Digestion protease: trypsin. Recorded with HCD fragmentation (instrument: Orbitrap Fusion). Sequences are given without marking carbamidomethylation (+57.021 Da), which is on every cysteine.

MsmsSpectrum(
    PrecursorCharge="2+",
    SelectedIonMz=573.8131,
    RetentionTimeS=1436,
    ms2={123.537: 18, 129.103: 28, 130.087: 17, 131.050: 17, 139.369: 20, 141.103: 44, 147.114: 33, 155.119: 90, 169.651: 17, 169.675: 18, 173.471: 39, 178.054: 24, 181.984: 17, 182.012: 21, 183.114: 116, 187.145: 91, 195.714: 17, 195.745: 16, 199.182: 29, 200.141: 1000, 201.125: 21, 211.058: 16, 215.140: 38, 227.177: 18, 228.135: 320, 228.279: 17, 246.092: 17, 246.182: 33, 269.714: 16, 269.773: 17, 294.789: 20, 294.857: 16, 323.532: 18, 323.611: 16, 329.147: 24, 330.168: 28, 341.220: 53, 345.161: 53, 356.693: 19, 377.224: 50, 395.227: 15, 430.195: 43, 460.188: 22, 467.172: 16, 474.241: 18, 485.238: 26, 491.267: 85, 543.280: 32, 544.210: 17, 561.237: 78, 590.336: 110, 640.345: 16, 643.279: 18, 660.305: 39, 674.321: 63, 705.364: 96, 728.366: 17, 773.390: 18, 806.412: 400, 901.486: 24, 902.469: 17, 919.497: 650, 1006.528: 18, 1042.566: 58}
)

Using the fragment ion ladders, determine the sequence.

The precursor m/z of 573.8131 at charge 2+ translates to a neutral mass of 1145.612 Da.

y ladder, starting at 19.018 for water plus a proton, read from the C-terminus:
y1 147.114: +128.096 = K
y2 246.182: +99.068 = V
y3 377.224: +131.042 = M
y4 491.267: +114.043 = N
y5 590.336: +99.069 = V
y6 705.364: +115.028 = D
y7 806.412: +101.048 = T
y8 919.497: +113.085 = L/I
From the final y ion to the whole peptide (MH+): 227.12 = a mass that would fit A + R, or L/I + N, or Q + V

b series | from N-terminus | start H+ (1.007):
b2 228.135: +227.128 = a mass that would fit A + R, or L/I + N, or Q + V
b3 341.220: +113.085 = L/I

Sequence with mass gaps: <gap 227.128>LTDVNMVK. I and L are not distinguished.

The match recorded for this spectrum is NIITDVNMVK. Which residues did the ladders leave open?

The gap of 227.128 is NI, calculated 227.127.
Total: 1145.611 Da calculated, 1145.612 Da from the precursor.

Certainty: firm, 99%
Annotated peaks: 147.11 = y1, 246.18 = y2, 377.22 = y3, 491.27 = y4, 590.34 = y5, 705.36 = y6, 806.41 = y7, 919.50 = y8, 228.14 = b2, 341.22 = b3, 129.10 = y1-H2O, 130.09 = y1-NH3, 474.24 = y4-NH3, 901.49 = y8-H2O, 902.47 = y8-NH3, 200.14 = a2, 187.15 = int IT-CO, 199.18 = int II-CO, 215.14 = int IT, 227.18 = int II, 246.09 = int NM, 329.15 = int DVN, 330.17 = int ITD, 345.16 = int VNM, 430.20 = int TDVN, 460.19 = int DVNM